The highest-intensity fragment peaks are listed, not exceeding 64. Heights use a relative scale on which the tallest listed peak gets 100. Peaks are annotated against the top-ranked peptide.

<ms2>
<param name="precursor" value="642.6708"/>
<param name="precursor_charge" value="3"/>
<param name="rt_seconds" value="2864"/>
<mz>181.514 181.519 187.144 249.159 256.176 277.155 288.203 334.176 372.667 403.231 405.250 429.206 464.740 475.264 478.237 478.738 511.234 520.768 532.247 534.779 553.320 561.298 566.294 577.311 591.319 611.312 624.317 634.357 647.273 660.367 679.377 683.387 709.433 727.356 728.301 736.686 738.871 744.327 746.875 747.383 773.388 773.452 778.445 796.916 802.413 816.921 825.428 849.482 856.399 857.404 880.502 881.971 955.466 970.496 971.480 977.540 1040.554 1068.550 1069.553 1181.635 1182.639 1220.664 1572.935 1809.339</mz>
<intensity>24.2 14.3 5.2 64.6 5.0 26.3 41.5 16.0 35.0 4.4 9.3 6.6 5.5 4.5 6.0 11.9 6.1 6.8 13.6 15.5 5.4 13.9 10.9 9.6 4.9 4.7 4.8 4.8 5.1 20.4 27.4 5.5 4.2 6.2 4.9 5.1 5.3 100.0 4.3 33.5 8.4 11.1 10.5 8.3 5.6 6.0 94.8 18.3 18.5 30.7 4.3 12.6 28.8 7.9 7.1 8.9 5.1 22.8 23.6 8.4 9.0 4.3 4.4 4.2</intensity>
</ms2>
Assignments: 249.159 = a2, 277.155 = b2, 288.203 = y2, 334.176 = b3, 403.231 = y3, 553.320 = y9++, 566.294 = y4, 624.317 = b12++, 679.377 = y5, 738.871 = y13-NH3++, 747.383 = y13++, 778.445 = y6, 796.916 = y14++, 816.921 = y15-NH3++, 825.428 = y15++, 849.482 = y7, 881.971 = y16++, 977.540 = y8, 1220.664 = y10
Peptide call: YLGVGSEDKQAVLYDLR
Estimated confidence: 0.99
Mods: none | Elemental formula: C86H136N22O28 | Mass error: +0.6 ppm | Cleavages seen: 13 of 16

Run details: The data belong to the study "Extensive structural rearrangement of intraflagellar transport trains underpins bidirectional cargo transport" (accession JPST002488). This one is from Chlamydomonas reinhardtii. Deciliated cilia cross-linked in situ with 1 mM DSSO, acetone precipitated, reduced, alkylated, digested with trypsin/LysC, C18 desalted, fractionated by Superdex 30 size exclusion chromatography; Orbitrap Eclipse LC-MS with FAIMS at several compensation voltages. Proteolysis was carried out with trypsin. The instrument in this experiment was Orbitrap Eclipse.